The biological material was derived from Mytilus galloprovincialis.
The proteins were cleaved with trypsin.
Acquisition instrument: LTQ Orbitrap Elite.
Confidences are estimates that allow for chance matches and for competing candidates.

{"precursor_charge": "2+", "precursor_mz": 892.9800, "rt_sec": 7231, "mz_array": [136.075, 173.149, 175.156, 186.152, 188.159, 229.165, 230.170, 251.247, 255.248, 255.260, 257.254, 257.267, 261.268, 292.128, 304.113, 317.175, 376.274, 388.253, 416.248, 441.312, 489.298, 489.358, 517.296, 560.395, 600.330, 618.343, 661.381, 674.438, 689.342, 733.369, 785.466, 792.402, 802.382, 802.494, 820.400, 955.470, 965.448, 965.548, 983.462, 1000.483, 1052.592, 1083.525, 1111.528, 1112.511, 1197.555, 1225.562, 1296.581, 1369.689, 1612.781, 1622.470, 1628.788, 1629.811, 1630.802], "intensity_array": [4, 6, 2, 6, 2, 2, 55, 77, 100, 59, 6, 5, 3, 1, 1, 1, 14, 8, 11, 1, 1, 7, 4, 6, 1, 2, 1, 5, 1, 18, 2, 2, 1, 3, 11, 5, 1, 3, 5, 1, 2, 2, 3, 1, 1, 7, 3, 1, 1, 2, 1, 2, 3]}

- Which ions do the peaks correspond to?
  - immonium Y, 136.075
- tag ion, 230.170
- int TDS, 304.113
- y1, 376.274
- a1, 388.253
- b1, 416.248
- a2, 489.298
- y2, 489.358
- b2, 517.296
- y3, 560.395
- b3-H2O, 600.330
- b3, 618.343
- y4, 674.438
- b4, 733.369
- y5-NH3, 785.466
- a5, 792.402
- b5-H2O, 802.382
- y5, 802.494
- b5, 820.400
- a6, 955.470
- b6-H2O, 965.448
- b6, 983.462
- y7, 1052.592
- a7, 1083.525
- b7, 1111.528
- b8, 1225.562

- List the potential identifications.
  [TMT6plex]-WTTDSYQNALK[TMT6plex], confident

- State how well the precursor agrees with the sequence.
  The calculated m/z is 892.9828, so the error is -3.1 ppm.

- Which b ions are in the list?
  b1, b2, b3, b4, b5, b6, b7 and b8.

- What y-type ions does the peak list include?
  y1, y2, y3, y4, y5 and y7.

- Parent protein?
  Profilin (MGAL_10B051314, A0A8B6E3S0), residues 111 to 121.